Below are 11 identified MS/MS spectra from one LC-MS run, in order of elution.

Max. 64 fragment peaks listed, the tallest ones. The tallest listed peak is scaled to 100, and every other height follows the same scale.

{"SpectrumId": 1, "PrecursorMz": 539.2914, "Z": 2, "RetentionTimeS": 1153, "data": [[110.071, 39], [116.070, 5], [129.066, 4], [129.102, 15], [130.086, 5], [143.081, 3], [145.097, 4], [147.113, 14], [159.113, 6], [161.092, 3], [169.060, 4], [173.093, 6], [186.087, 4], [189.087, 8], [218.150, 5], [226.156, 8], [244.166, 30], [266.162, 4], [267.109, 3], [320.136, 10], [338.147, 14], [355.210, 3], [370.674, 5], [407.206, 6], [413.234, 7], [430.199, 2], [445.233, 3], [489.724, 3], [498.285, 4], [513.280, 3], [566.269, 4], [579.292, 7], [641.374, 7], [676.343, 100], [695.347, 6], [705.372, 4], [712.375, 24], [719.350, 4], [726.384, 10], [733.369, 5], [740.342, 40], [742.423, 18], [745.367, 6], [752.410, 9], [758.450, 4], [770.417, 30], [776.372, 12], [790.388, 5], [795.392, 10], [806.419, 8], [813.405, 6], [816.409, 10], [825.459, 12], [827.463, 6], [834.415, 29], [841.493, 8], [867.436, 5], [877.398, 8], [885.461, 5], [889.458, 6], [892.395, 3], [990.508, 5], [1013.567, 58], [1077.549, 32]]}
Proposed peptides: {"ATM(+15.99)GRSITPK": 0.90}
Bonds covered: 5 of 9
Protein's organism: Homo sapiens
Interpreted peaks: 147.113: y1, 244.166: y2, 758.450: y7, 173.093: b2, 733.369: b7, 834.415: b8, 129.102: y1-H2O, 130.086: y1-NH3, 226.156: y2-H2O, 841.493: y8-CH4SO, 770.417: b8-CH4SO, 816.409: b8-H2O, 145.097: a2, 705.372: a7, 806.419: a8

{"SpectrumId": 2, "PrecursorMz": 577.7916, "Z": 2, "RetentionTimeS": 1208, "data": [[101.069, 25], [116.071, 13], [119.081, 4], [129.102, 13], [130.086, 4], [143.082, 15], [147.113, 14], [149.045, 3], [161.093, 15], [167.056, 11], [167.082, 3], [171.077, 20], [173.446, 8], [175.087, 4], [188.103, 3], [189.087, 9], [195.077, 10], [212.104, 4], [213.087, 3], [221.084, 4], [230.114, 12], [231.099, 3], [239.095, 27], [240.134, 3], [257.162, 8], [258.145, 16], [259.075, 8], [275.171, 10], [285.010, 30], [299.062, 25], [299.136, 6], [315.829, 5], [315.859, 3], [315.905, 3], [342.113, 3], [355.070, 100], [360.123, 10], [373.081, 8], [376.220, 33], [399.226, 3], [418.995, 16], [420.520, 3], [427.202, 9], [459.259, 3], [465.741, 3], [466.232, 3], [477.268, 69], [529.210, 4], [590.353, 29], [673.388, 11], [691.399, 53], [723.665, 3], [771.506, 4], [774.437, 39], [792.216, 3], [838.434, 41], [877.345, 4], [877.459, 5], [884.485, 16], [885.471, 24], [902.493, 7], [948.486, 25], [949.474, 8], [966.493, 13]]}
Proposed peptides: {"STQM(+15.99)TITTQK": 0.99}
Bonds covered: 8 of 9
Protein's organism: Homo sapiens
Interpreted peaks: 147.113: y1, 275.171: y2, 376.220: y3, 477.268: y4, 590.353: y5, 691.399: y6, 838.434: y7, 966.493: y8, 189.087: b2, 129.102: y1-H2O, 130.086: y1-NH3, 257.162: y2-H2O, 258.145: y2-NH3, 459.259: y4-H2O, 673.388: y6-H2O, 774.437: y7-CH4SO, 902.493: y8-CH4SO, 948.486: y8-H2O, 949.474: y8-NH3, 171.077: b2-H2O, 299.136: b3-H2O, 161.093: a2, 212.104: internal TQ-H2O, 230.114: internal TQ

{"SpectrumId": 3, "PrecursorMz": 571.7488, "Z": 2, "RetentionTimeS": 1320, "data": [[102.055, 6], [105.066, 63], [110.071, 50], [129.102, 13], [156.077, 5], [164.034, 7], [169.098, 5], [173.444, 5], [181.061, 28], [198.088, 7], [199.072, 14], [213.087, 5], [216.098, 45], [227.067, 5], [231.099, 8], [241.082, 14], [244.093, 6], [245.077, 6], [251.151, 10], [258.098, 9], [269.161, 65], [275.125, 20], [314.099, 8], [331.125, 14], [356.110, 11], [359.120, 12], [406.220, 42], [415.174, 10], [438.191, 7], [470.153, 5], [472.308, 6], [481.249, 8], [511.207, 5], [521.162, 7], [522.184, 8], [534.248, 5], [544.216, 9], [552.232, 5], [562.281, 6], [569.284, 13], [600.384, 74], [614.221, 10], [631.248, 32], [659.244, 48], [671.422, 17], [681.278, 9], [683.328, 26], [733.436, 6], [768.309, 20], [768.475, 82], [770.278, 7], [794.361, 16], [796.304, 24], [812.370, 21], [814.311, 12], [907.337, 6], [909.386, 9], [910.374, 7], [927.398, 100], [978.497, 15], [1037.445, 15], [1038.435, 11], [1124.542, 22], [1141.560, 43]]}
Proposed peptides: {"SQDENYHHL": 0.99}
Bonds covered: 6 of 8
Protein's organism: Homo sapiens
Interpreted peaks: 269.161: y2, 406.220: y3, 569.284: y4, 683.328: y5, 812.370: y6, 927.398: y7, 216.098: b2, 331.125: b3, 251.151: y2-H2O, 794.361: y6-H2O, 909.386: y7-H2O, 910.374: y7-NH3, 1037.445: y8-H2O, 1038.435: y8-NH3, 198.088: b2-H2O, 199.072: b2-NH3, 314.099: b3-NH3, 359.120: internal DEN, 415.174: internal NYH, 438.191: internal YHH, 522.184: internal DENY, 544.216: internal ENYH, 552.232: internal NYHH, 102.055: Imm-E, 110.071: Imm-H

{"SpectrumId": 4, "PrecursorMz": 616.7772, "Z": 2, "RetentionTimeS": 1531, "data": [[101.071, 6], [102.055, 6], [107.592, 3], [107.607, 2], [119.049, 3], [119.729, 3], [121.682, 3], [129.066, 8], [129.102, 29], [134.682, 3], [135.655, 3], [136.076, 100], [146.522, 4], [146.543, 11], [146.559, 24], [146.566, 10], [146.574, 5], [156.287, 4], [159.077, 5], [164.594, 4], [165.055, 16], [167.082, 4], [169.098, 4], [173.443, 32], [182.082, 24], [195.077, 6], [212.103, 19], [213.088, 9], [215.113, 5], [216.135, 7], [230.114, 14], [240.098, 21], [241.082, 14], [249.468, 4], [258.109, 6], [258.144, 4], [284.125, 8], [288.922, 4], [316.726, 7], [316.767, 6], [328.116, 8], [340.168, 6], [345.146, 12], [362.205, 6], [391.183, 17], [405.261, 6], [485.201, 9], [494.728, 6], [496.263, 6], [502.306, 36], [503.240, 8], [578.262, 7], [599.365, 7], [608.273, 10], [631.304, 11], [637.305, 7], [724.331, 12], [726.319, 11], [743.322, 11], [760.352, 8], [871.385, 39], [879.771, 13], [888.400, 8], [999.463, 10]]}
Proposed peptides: {"QESASKEQYY": 0.99}
Bonds covered: 6 of 9
Protein's organism: Homo sapiens
Interpreted peaks: 182.082: y1, 258.109: b2, 345.146: b3, 631.304: b6, 760.352: b7, 888.400: b8, 240.098: b2-H2O, 241.082: b2-NH3, 328.116: b3-NH3, 485.201: b5-H2O, 743.322: b7-NH3, 871.385: b8-NH3, 101.071: a1, 230.114: a2, 608.273: precursor-NH3²⁺, 159.077: internal SA, 216.135: internal SK, 258.144: internal KE, 102.055: Imm-E, 136.076: Imm-Y

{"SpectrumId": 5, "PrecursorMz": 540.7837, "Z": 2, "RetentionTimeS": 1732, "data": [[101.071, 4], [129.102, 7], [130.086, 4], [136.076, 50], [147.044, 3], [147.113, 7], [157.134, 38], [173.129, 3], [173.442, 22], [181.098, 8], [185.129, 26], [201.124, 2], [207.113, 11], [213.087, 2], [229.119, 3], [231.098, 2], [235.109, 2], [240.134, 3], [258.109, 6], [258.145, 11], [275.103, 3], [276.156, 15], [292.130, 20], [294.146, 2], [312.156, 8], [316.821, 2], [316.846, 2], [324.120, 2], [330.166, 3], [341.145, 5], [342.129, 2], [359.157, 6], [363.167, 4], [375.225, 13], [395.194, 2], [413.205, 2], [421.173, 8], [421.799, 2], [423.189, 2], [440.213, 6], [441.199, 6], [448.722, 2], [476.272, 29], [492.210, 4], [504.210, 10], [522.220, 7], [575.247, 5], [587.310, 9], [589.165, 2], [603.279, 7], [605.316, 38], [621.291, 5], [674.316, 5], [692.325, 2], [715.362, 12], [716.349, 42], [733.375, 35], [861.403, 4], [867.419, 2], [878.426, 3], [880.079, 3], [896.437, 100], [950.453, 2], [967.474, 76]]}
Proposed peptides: {"IAYQETVEK": 0.99}
Bonds covered: 8 of 8
Protein's organism: Homo sapiens
Interpreted peaks: 147.113: y1, 276.156: y2, 375.225: y3, 476.272: y4, 605.316: y5, 733.375: y6, 896.437: y7, 448.722: y7²⁺, 967.474: y8, 185.129: b2, 129.102: y1-H2O, 130.086: y1-NH3, 258.145: y2-H2O, 587.310: y5-H2O, 715.362: y6-H2O, 716.349: y6-NH3, 878.426: y7-H2O, 440.213: y7-NH3²⁺, 950.453: y8-NH3, 157.134: a2, 173.129: internal TV-CO, 201.124: internal TV, 207.113: internal AY-CO, 213.087: internal ET-H2O, 229.119: internal VE, 231.098: internal ET, 235.109: internal AY, 258.109: internal QE, 292.130: internal YQ, 312.156: internal ETV-H2O, 330.166: internal ETV, 341.145: internal QET-H2O, 359.157: internal QET, 363.167: internal AYQ, 421.173: internal YQE, 492.210: internal AYQE, 522.220: internal YQET, 101.071: Imm-Q, 136.076: Imm-Y

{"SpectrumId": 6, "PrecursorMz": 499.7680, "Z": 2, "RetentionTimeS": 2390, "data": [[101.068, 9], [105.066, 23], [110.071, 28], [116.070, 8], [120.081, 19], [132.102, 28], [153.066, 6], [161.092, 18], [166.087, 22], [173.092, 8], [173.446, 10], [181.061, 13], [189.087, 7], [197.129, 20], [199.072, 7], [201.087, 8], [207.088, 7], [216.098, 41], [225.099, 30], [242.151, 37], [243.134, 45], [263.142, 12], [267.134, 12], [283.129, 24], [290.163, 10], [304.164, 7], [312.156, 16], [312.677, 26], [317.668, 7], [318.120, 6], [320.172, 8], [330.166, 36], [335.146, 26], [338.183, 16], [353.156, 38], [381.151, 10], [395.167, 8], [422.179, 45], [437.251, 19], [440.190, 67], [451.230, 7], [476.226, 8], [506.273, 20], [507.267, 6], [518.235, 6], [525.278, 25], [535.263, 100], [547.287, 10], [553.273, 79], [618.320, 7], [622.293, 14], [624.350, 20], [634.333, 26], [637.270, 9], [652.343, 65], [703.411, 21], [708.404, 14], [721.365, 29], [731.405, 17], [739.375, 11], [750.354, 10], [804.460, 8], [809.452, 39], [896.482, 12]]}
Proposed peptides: {"SQHSLVSQL": 0.99}
Bonds covered: 7 of 8
Protein's organism: Homo sapiens
Interpreted peaks: 132.102: y1, 216.098: b2, 353.156: b3, 440.190: b4, 553.273: b5, 652.343: b6, 739.375: b7, 242.151: y2-H2O, 243.134: y2-NH3, 330.166: y3-NH3, 199.072: b2-NH3, 335.146: b3-H2O, 422.179: b4-H2O, 535.263: b5-H2O, 634.333: b6-H2O, 317.668: b6-H2O²⁺, 721.365: b7-H2O, 525.278: a5, 624.350: a6, 207.088: internal HS-H2O, 225.099: internal HS, 320.172: internal HSL-H2O, 338.183: internal HSL, 437.251: internal HSLV, 110.071: Imm-H

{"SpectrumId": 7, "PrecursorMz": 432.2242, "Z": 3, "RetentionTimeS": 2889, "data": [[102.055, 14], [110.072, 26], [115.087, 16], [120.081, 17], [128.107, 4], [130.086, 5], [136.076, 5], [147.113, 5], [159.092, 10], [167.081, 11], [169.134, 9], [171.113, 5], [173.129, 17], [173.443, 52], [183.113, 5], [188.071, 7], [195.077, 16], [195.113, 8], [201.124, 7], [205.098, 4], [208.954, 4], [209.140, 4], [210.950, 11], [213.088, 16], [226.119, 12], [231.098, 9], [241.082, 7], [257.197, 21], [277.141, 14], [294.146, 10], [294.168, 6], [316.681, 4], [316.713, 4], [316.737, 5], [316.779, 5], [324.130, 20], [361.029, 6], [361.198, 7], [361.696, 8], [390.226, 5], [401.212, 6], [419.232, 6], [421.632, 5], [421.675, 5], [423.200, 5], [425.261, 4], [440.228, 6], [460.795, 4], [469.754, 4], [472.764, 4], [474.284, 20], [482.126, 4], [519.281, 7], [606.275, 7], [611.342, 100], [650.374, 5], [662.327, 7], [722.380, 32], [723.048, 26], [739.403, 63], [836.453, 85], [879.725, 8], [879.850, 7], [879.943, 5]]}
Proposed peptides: {"EEVTPQHRLW": 0.99}
Bonds covered: 5 of 9
Protein's organism: Homo sapiens
Interpreted peaks: 205.098: y1, 474.284: y3, 611.342: y4, 739.403: y5, 836.453: y6, 722.380: y5-NH3, 241.082: b2-H2O, 102.055: a1, 231.098: a2, 173.129: internal VT-CO, 183.113: internal VT-H2O, 201.124: internal VT, 226.119: internal PQ, 294.168: internal HR, 519.281: internal PQHR, 110.072: Imm-H, 159.092: Imm-W

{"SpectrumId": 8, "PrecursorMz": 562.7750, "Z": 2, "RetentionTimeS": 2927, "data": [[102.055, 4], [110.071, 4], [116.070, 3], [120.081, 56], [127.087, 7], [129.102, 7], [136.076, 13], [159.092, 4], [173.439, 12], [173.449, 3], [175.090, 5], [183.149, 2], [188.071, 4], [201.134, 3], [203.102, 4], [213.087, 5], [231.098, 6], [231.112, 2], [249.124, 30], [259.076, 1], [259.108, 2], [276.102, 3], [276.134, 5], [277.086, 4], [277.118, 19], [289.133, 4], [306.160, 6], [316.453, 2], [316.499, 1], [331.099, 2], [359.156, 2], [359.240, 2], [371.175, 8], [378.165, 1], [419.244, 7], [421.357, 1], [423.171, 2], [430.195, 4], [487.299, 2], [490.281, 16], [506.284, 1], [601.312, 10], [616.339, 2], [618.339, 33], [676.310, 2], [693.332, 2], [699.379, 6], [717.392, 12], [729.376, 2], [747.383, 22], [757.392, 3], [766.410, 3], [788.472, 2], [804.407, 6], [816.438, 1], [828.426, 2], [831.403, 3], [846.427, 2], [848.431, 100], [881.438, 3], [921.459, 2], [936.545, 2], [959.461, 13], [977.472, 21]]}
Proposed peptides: {"FETEQALRM": 0.99}
Bonds covered: 7 of 8
Protein's organism: Homo sapiens
Interpreted peaks: 306.160: y2, 419.244: y3, 490.281: y4, 618.339: y5, 747.383: y6, 848.431: y7, 977.472: y8, 277.118: b2, 378.165: b3, 289.133: y2-NH3, 601.312: y5-NH3, 729.376: y6-H2O, 831.403: y7-NH3, 959.461: y8-H2O, 259.108: b2-H2O, 249.124: a2, 203.102: internal ET-CO, 213.087: internal ET-H2O, 231.098: internal ET, 359.156: internal TEQ, 430.195: internal TEQA, 102.055: Imm-E, 120.081: Imm-F

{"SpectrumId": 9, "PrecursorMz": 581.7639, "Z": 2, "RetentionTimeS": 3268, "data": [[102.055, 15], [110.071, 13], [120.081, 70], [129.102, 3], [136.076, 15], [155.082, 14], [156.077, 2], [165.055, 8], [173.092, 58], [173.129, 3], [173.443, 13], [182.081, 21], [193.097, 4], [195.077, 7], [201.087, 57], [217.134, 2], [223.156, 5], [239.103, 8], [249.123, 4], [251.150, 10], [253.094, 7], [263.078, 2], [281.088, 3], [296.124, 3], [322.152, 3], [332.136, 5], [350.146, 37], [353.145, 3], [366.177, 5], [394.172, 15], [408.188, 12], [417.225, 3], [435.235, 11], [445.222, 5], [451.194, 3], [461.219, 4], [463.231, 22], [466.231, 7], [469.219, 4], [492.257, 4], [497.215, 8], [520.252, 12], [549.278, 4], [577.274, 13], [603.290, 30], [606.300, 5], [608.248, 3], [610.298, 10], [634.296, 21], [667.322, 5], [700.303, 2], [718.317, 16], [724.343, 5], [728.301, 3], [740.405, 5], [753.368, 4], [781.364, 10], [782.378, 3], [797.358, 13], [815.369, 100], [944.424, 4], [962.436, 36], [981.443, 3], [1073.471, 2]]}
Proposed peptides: {"AEFPDHLGGGY": 0.99}
Bonds covered: 9 of 10
Protein's organism: Homo sapiens
Interpreted peaks: 182.081: y1, 239.103: y2, 296.124: y3, 353.145: y4, 466.231: y5, 603.290: y6, 718.317: y7, 815.369: y8, 408.188: y8²⁺, 962.436: y9, 201.087: b2, 981.443: b10, 700.303: y7-H2O, 797.358: y8-H2O, 944.424: y9-H2O, 1073.471: y10-H2O, 173.092: a2, 223.156: internal HL-CO, 251.150: internal HL, 253.094: internal DH, 350.146: internal PDH, 366.177: internal DHL, 463.231: internal PDHL, 497.215: internal FPDH, 520.252: internal PDHLG, 577.274: internal PDHLGG, 102.055: Imm-E, 110.071: Imm-H, 120.081: Imm-F, 136.076: Imm-Y

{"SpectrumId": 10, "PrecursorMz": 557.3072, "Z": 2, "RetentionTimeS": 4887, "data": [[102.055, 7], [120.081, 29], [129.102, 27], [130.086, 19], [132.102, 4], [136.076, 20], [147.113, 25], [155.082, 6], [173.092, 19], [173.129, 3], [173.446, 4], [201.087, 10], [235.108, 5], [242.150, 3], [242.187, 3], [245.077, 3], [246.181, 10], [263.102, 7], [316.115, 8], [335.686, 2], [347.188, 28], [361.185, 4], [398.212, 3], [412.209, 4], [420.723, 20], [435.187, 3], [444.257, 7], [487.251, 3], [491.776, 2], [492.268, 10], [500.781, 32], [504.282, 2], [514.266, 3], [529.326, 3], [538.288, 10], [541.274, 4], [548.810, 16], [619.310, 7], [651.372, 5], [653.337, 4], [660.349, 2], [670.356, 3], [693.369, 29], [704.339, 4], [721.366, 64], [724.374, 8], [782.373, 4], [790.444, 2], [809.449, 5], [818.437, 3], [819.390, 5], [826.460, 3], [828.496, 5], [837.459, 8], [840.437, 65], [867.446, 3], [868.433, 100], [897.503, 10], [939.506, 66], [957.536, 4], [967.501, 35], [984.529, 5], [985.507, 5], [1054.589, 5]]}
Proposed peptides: {"SSLRNYFVK": 0.99}
Bonds covered: 5 of 8
Protein's organism: Homo sapiens
Interpreted peaks: 147.113: y1, 246.181: y2, 670.356: y5, 335.686: y5²⁺, 826.460: y6, 444.257: b4, 721.366: b6, 361.185: b6²⁺, 868.433: b7, 967.501: b8, 129.102: y1-H2O, 130.086: y1-NH3, 653.337: y5-NH3, 541.274: b5-NH3, 704.339: b6-NH3, 693.369: a6, 840.437: a7, 939.506: a8, 120.081: Imm-F, 136.076: Imm-Y

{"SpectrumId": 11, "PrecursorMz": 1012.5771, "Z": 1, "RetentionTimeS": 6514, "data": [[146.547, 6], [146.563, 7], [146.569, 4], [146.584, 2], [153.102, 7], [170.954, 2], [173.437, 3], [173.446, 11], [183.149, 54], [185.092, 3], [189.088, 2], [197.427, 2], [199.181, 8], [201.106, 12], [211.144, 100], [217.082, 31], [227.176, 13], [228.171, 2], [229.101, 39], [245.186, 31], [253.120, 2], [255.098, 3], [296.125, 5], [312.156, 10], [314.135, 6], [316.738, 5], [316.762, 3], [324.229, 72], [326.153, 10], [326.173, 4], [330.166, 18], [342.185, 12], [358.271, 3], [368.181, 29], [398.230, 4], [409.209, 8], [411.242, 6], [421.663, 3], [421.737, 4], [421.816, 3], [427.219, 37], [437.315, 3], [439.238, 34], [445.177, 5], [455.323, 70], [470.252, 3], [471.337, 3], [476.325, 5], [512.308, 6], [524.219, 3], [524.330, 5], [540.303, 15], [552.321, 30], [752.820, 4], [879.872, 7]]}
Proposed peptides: {"SELPMPLLI": 0.99}
Bonds covered: 6 of 8
Protein's organism: Homo sapiens
Interpreted peaks: 245.186: y2, 358.271: y3, 455.323: y4, 217.082: b2, 330.166: b3, 427.219: b4, 227.176: y2-H2O, 437.315: y4-H2O, 409.209: b4-H2O, 189.088: a2, 324.229: internal PLL, 326.153: internal PMP, 342.185: internal LPM, 439.238: internal LPMP, 552.321: internal PMPLL

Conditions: The sample was prepared from Homo sapiens. Take into account that no protease digestion was applied to these peptides. These spectra were measured on Orbitrap Fusion.